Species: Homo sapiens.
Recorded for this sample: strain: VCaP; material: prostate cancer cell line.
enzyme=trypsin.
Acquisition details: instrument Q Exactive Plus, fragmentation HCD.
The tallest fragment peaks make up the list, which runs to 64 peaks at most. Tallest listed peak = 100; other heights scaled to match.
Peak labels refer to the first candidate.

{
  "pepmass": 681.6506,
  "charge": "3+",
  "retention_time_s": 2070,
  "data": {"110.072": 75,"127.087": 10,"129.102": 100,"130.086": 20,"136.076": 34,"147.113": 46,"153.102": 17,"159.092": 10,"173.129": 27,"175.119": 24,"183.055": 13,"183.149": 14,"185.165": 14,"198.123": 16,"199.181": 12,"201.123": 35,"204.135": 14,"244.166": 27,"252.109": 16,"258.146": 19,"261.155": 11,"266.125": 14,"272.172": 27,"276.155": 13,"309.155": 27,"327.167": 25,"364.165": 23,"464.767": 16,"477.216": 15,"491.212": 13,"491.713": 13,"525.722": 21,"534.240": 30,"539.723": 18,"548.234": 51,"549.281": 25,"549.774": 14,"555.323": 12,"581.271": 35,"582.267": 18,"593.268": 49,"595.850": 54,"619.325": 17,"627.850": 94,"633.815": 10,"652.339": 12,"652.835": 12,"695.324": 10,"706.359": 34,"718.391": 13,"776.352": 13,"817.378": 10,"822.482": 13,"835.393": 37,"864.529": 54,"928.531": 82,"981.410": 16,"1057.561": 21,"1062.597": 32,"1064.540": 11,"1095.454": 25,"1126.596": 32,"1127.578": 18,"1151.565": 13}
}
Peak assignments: y1 +K = 147.113 | y2 +G = 204.135 | y3 +C[Carbamidomethyl] = 364.165 | y6 +GTA = 593.268 | y7 +L = 706.359 | y8 +E = 835.393 | b3 +TGV = 258.146 | b6 +HHY = 695.324 | b9 +S[Formyl]GN = 981.410 | b9^2+ = 491.212 | b10 +N = 1095.454 | b10^2+ = 548.234 | y1-18 = 129.102 | y1-17 = 130.086 | y8-18 = 817.378 | b10-17^2+ = 539.723 | immonium H = 110.072 | immonium Y = 136.076 | b9^2+ isotope = 491.713
Proposed sequence: TGVHHYS[Formyl]GNNIELGTAC[Carbamidomethyl]GK
How sure: 0.80